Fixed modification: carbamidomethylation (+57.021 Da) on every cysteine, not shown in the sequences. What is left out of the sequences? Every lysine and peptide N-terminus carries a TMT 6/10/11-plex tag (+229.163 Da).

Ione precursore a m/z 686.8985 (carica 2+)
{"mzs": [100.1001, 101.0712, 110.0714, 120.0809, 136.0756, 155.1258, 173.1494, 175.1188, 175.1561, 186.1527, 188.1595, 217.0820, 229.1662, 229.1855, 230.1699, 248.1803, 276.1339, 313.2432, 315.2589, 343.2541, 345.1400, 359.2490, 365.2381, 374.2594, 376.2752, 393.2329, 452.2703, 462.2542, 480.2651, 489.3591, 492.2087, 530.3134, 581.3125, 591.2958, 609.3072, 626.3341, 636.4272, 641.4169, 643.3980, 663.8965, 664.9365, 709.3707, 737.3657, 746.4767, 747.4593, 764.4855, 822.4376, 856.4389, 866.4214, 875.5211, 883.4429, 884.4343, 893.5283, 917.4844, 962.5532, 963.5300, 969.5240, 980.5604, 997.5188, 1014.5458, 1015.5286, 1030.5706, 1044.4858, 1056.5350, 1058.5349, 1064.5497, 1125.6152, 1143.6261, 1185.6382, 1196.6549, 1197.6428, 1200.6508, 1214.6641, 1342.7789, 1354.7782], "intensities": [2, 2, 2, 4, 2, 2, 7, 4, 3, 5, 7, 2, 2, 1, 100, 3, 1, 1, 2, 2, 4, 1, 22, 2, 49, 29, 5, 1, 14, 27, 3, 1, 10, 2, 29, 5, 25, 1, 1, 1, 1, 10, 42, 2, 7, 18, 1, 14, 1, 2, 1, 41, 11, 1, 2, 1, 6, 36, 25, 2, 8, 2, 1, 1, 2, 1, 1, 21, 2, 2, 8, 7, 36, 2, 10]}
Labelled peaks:
376.2752  y1 +K
489.3591  y2 +L
636.4272  y3 +F
764.4855  y4 +Q
893.5283  y5 +E
980.5604  y6 +S
393.2329  b1 +Y
480.2651  b2 +S
609.3072  b3 +E
737.3657  b4 +Q
884.4343  b5 +F
997.5188  b6 +L
359.2490  y1-NH3
746.4767  y4-H2O
747.4593  y4-NH3
875.5211  y5-H2O
962.5532  y6-H2O
963.5300  y6-NH3
462.2542  b2-H2O
591.2958  b3-H2O
866.4214  b5-H2O
365.2381  a1
452.2703  a2
581.3125  a3
709.3707  a4
856.4389  a5
969.5240  a6
217.0820  internal SE
276.1339  internal QF
345.1400  internal SEQ
492.2087  internal SEQF
101.0712  imm. Q
120.0809  imm. F
136.0756  imm. Y
230.1699  tag ion
ID: YSEQFLK
Posterior probability: 99%
Other possibilities: none
Monoisotopic mass: 1371.7804 Da | Precursor error: +1.5 ppm | Intensity explained: 77% | Order not shown by the fragments: none

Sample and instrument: The sample was prepared from Staphylococcus aureus. The sample: tmt mix: ticagrelor doses and temperatures (2D thermal proteome profiling). Digestion: trypsin. Acquisition instrument: Q Exactive.